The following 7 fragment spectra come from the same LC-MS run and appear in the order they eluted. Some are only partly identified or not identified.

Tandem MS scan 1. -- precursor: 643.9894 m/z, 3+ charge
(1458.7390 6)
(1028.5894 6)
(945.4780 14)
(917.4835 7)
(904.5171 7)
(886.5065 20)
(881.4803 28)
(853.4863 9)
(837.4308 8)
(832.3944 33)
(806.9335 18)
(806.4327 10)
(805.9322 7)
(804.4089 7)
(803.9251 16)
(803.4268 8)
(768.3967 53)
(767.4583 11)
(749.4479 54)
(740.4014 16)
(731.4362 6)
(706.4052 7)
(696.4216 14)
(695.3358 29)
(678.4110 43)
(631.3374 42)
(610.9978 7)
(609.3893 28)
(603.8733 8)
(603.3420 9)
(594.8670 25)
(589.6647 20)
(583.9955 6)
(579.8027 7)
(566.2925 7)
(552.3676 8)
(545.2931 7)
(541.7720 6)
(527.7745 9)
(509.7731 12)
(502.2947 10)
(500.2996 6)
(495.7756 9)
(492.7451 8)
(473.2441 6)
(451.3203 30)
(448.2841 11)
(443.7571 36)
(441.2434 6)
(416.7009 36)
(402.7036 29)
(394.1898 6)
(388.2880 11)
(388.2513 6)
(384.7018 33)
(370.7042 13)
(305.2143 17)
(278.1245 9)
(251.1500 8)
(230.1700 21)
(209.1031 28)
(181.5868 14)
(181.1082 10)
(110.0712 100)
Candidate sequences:
#1 [TMTpro]-M[Oxidation]NEHIHAS[Phospho]GTK[TMTpro] via the M+1 peak (0.99)
Labelled peaks:
- 110.0712: imm H
- 181.1082: internal HA-CO
- 209.1031: internal HA
- 251.1500: internal HI
- 305.2143: intact tag
- 416.7009: b4^2+
- 443.7571: y6-H3PO4^2+
- 451.3203: y1
- 473.2441: b5^2+
- 492.7451: y6^2+
- 500.2996: y7-H3PO4^2+
- 502.2947: b2-CH4SO
- 541.7720: b6^2+
- 552.3676: y2
- 566.2925: b2
- 609.3893: y3
- 610.9978: precursor-H3PO4^3+
- 631.3374: b3-CH4SO
- 678.4110: y4-H3PO4
- 695.3358: b3
- 749.4479: y5-H3PO4
- 768.3967: b4-CH4SO
- 832.3944: b4
- 881.4803: b5-CH4SO
- 886.5065: y6-H3PO4
- 917.4835: a5
- 945.4780: b5

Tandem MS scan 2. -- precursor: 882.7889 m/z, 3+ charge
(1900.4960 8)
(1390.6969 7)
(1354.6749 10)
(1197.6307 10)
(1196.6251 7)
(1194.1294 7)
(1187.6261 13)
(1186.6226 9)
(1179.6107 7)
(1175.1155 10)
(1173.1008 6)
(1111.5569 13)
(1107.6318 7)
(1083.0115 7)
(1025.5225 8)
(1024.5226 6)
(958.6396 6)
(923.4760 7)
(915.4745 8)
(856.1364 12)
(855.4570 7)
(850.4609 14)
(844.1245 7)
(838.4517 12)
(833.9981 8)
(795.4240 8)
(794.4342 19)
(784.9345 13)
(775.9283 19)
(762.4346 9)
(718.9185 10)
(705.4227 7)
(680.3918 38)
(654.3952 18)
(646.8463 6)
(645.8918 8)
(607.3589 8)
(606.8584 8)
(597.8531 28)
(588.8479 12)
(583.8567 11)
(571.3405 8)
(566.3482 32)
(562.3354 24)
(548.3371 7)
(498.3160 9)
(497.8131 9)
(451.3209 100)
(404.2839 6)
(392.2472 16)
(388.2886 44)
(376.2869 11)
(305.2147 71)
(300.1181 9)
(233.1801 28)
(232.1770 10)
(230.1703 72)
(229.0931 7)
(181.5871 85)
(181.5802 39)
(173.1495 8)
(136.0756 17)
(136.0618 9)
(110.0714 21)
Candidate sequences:
#1 [TMTpro]-SK[TMTpro]TS[Phospho]EALESTENNDK[TMTpro] via the M+1 peak (0.80)
#2 [TMTpro]-SK[TMTpro]T[Phospho]SEALESTENNDK[TMTpro] via the M+1 peak (0.15)
Labelled peaks for the first candidate:
- 305.2147: intact tag
- 392.2472: b1
- 451.3209: y1
- 497.8131: b4-H3PO4^2+
- 498.3160: b4-H3PO4^2+ isotope
- 548.3371: y2-H2O
- 562.3354: b5-H3PO4^2+
- 566.3482: y2
- 597.8531: b6-H3PO4^2+
- 646.8463: b6^2+
- 654.3952: b7-H3PO4^2+
- 680.3918: y3
- 718.9185: b8-H3PO4^2+
- 762.4346: b9-H3PO4^2+
- 794.4342: y4
- 923.4760: y5
- 1024.5226: y6
- 1025.5225: y6 isotope
- 1111.5569: y7

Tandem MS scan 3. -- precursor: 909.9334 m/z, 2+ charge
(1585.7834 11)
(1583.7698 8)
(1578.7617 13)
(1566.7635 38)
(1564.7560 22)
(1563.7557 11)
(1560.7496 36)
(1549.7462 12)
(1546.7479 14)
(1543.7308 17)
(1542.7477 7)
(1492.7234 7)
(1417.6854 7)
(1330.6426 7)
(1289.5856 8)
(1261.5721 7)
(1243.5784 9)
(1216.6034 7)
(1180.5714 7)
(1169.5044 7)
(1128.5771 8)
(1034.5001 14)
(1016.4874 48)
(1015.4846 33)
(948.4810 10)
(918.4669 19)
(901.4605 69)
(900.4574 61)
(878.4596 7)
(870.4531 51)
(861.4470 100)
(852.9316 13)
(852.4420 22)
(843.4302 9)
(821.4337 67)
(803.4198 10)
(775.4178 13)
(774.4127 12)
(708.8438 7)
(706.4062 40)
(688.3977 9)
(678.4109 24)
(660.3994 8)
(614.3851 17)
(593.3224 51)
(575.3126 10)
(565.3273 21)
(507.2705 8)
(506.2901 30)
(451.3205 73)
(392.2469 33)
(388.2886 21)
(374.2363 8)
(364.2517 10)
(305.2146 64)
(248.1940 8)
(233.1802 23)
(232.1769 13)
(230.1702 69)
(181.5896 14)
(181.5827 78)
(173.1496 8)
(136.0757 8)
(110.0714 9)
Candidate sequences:
#1 [TMTpro]-SNSLN[Deamidated]GS[Phospho]C[Carbamidomethyl]YK[TMTpro] (0.90)
Labelled peaks:
- 136.0757: imm Y
- 305.2146: intact tag
- 364.2517: a1
- 392.2469: b1
- 451.3205: y1
- 506.2901: b2
- 565.3273: a3
- 575.3126: b3-H2O
- 593.3224: b3
- 614.3851: y2
- 678.4109: a4
- 688.3977: b4-H2O
- 706.4062: b4
- 774.4127: y3
- 803.4198: b5-H2O
- 821.4337: b5
- 843.4302: y4-H3PO4
- 878.4596: b6
- 900.4574: y5-H3PO4
- 901.4605: y5-H3PO4 isotope
- 1015.4846: y6-H3PO4
- 1128.5771: y7-H3PO4

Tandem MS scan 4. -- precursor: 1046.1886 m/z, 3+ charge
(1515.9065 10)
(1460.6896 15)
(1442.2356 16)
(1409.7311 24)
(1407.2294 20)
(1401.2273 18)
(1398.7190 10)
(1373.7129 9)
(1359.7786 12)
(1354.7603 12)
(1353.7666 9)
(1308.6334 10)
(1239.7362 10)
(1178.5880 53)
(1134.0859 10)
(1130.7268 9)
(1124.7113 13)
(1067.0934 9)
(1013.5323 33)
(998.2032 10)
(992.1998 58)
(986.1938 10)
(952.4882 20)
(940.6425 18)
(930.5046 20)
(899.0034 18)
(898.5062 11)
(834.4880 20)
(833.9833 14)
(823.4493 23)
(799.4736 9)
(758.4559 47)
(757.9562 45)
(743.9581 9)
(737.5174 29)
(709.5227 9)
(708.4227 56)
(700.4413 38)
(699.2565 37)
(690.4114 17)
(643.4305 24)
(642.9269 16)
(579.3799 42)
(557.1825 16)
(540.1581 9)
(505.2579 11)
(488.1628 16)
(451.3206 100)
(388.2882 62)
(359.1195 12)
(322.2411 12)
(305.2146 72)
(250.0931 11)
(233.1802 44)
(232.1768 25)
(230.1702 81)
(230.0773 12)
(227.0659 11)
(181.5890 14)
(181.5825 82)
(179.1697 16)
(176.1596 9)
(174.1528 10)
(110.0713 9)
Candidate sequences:
#1 [TMTpro]-K[TMTpro]K[TMTpro]DDDM[Oxidation]S[Phospho]EPEEDEQK[TMTpro] via the M+1 peak (0.99)
Labelled peaks:
- 305.2146: intact tag
- 451.3206: y1
- 579.3799: y2
- 642.9269: b3^2+
- 643.4305: b3^2+ isotope
- 690.4114: y3-H2O
- 700.4413: b4^2+
- 708.4227: y3
- 709.5227: a1
- 737.5174: b1
- 757.9562: b5^2+
- 758.4559: b5^2+ isotope
- 823.4493: y4
- 930.5046: b8-H3PO4^2+
- 952.4882: y5
- 1178.5880: y7

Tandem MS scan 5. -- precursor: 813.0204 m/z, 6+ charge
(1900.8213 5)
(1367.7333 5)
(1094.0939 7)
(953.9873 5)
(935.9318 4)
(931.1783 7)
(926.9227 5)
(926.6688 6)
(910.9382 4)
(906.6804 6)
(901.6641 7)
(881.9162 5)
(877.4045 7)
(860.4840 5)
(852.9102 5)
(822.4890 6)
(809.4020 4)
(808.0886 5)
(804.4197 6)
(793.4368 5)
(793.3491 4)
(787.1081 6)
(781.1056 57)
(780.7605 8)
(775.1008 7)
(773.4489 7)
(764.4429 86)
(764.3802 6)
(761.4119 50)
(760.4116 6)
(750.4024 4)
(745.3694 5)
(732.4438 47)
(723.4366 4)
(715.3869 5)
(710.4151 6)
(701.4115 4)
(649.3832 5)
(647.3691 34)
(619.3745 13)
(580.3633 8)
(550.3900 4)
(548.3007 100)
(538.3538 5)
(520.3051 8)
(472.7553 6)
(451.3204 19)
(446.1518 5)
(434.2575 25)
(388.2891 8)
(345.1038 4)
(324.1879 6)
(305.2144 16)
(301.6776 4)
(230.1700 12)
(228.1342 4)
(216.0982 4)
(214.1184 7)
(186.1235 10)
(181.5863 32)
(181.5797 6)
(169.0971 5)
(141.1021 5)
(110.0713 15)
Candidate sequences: no peptide assigned

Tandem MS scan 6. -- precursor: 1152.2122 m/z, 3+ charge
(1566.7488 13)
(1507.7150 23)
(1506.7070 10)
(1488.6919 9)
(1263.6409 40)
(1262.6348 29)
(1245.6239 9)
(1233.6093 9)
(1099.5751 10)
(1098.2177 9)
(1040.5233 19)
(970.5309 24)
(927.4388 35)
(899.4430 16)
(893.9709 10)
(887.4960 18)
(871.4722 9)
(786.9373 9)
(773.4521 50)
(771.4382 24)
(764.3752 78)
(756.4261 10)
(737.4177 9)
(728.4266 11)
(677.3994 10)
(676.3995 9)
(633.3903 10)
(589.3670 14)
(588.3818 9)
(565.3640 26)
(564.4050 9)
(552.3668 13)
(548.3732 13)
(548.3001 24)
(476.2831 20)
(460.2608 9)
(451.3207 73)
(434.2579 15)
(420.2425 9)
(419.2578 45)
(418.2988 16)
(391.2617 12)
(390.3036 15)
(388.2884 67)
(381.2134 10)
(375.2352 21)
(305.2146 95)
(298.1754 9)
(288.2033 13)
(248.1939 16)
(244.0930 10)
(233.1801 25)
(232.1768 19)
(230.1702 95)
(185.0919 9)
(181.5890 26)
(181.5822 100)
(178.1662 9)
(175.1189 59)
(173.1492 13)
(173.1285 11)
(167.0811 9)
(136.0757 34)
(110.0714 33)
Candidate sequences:
#1 [TMTpro]-NETDYIK[TMTpro]QSDEDY[Phospho]EM[Oxidation]NPSITSLR via the M+2 peak (0.65)
#2 [TMTpro]-NETDYIK[TMTpro]QS[Phospho]DEDYEM[Oxidation]NPSITSLR via the M+2 peak (0.30)
Labelled peaks for the first candidate:
- 136.0757: imm Y
- 175.1189: y1
- 288.2033: y2
- 298.1754: internal PSI
- 305.2146: intact tag
- 375.2352: y3
- 391.2617: a1
- 419.2578: b1
- 476.2831: y4
- 548.3001: b2
- 589.3670: y5
- 676.3995: y6
- 677.3994: y6 isotope
- 756.4261: y7-NH3
- 764.3752: b4
- 773.4521: y7
- 887.4960: y8
- 899.4430: a5
- 927.4388: b5
- 970.5309: y9-CH4SO
- 1040.5233: b6
- 1099.5751: y10-CH4SO

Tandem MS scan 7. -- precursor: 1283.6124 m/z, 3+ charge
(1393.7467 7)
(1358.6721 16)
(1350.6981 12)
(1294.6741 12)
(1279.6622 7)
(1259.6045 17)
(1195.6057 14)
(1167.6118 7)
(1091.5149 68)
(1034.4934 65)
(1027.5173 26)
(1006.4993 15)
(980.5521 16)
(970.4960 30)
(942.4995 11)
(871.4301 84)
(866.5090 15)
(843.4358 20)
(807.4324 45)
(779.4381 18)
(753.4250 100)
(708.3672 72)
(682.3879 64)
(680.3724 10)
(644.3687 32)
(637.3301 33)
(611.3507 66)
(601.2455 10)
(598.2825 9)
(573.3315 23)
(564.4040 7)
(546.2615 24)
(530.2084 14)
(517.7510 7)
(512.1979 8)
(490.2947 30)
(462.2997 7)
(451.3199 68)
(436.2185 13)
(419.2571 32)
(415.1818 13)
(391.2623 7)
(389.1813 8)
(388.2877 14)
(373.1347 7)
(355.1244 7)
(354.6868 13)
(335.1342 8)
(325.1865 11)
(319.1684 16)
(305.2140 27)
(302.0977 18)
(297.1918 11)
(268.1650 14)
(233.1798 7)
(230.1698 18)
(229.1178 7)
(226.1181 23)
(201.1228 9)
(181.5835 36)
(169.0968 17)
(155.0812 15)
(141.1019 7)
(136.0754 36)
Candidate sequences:
#1 [TMTpro]-NAM[Oxidation]AYYGPAVVTAN[Deamidated]GELDIEAS[Phospho]TENIAAC[Carbamidomethyl]K[TMTpro] (0.85)
Labelled peaks:
- 136.0754: imm Y
- 141.1019: internal PA-CO
- 155.0812: internal GP
- 169.0968: internal PA
- 201.1228: internal VT
- 226.1181: internal GPA
- 229.1178: internal LD
- 268.1650: internal PAV
- 302.0977: internal N[Deamidated]GE
- 305.2140: intact tag
- 325.1865: internal GPAV
- 373.1347: internal AN[Deamidated]GE
- 389.1813: internal YGPA
- 391.2623: a1
- 415.1818: internal N[Deamidated]GEL
- 419.2571: b1
- 451.3199: y1
- 462.2997: a2
- 490.2947: b2
- 573.3315: b3-CH4SO
- 611.3507: y2
- 637.3301: b3
- 644.3687: b4-CH4SO
- 680.3724: a4
- 682.3879: y3
- 708.3672: b4
- 753.4250: y4
- 807.4324: b5-CH4SO
- 843.4358: a5
- 866.5090: y5
- 871.4301: b5
- 970.4960: b6-CH4SO
- 980.5521: y6
- 1006.4993: a6
- 1027.5173: b7-CH4SO
- 1034.4934: b6
- 1091.5149: b7
- 1195.6057: b9-CH4SO
- 1259.6045: b9
- 1279.6622: y9-H3PO4
- 1294.6741: b10-CH4SO
- 1350.6981: y10-H3PO4
- 1358.6721: b10
- 1393.7467: b11-CH4SO

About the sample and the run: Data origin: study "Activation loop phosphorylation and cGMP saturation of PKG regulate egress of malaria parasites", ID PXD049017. Derived from Plasmodium falciparum 3D7. Enzyme used for proteolysis: trypsin. MS2 spectra: HCD, acquired on Orbitrap Eclipse.